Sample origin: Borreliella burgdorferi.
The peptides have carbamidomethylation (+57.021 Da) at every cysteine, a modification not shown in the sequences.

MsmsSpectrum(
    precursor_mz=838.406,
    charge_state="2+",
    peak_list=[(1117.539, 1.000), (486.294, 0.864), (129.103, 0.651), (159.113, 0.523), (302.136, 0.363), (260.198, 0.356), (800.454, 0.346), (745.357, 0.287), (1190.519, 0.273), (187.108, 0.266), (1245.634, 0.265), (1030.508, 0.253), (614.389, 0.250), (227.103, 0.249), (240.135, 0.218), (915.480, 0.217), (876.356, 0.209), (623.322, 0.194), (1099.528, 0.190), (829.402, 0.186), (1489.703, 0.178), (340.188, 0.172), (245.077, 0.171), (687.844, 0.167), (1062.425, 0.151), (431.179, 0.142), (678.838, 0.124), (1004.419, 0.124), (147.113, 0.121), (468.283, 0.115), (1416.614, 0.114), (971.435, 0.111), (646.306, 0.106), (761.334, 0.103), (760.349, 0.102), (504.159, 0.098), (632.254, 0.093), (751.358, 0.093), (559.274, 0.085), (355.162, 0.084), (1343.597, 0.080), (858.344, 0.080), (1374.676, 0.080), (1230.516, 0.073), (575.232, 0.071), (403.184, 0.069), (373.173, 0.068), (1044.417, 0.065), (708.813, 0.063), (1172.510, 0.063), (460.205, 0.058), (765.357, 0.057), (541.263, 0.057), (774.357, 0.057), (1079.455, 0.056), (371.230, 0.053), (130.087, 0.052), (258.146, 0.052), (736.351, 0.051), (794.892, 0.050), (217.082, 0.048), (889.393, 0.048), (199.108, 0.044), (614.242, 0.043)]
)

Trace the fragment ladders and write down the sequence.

Precursor m/z 838.406, charge 2+, neutral mass 1674.797 Da.

y ladder (C-terminus first), start = water + proton (19.018):
y1 147.113: +128.095 = K
y2 260.198: +113.085 = L/I
y4 486.294: +226.096 = a gap (could be E + P, in either order)
y5 614.389: +128.095 = K
y(n) 800.454: +186.065 = a gap (could be W, or A + D, or E + G, in either order)
y(n) 915.480: +115.026 = possibly D
y(n) 1030.508: +115.028 = D
y(n) 1117.539: +87.031 = S
y(n) 1245.634: +128.095 = K
y(n) 1374.676: +129.042 = E
y(n) 1489.703: +115.027 = D
MH+ exceeds the last y ion by 186.10, corresponding to a gap (could be S + V, in either order)

Start at 1.007 (a proton) and follow the b series from the N-terminus:
b2 187.108: +186.101 = a gap (could be S + V, in either order)
b3 302.136: +115.028 = D
b4 431.179: +129.043 = E
b5 559.274: +128.095 = K
b6 646.306: +87.032 = S
b7 761.334: +115.028 = D
b8 876.356: +115.022 = possibly D
b(n) 1062.425: +186.069 = a gap (could be W, or A + D, or E + G, in either order)
b(n) 1190.519: +128.094 = K
b(n) 1416.614: +226.095 = a gap (could be E + P, in either order)
Taking water and the last b ion from MH+ leaves 241.18 = a gap (could be K + L/I, in either order)

From these steps alone: [186.101 Da]DEKSD[115.022 Da][186.069 Da]K[226.095 Da]LK. Each L may be isoleucine.

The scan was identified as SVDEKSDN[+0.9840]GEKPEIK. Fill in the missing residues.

SV accounts for the 186.101 gap (calc. 186.100).
N[+0.9840] accounts for the 115.022 gap (calc. 115.027).
GE accounts for the 186.069 gap (calc. 186.064).
PE accounts for the 226.095 gap (calc. 226.095).
Whole peptide: calculated 1674.795 Da, measured 1674.797.

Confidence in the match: almost certain, 99%
Peak assignments: 129.103: y1-H2O, 130.087: y1-NH3, 147.113: y1, 159.113: a2, 187.108: b2, 199.108: int. PE-CO, 217.082: int. DE-CO, 227.103: int. PE, 240.135: int. EK-H2O, 245.077: int. DE, 258.146: int. EK, 260.198: y2, 302.136: b3, 340.188: int. PEI, 355.162: int. DEK-H2O, 371.230: y3-H2O, 373.173: int. DEK, 403.184: a4, 431.179: b4, 460.205: int. DEKS, 468.283: y4-H2O, 486.294: y4, 541.263: b5-H2O, 559.274: b5, 614.389: y5, 623.322: y11++, 646.306: b6, 678.838: y12-H2O++, 687.844: y12++, 708.813: b13++, 736.351: y13-H2O++, 745.357: y13++, 761.334: b7, 765.357: b14++, 794.892: y14++, 800.454: y7, 829.402: precursor-H2O++, 858.344: b8-H2O, 876.356: b8, 915.480: y8, 1030.508: y9, 1044.417: b10-H2O, 1062.425: b10, 1099.528: y10-H2O, 1117.539: y10, 1172.510: b11-H2O, 1190.519: b11, 1245.634: y11, 1374.676: y12, 1416.614: b13, 1489.703: y13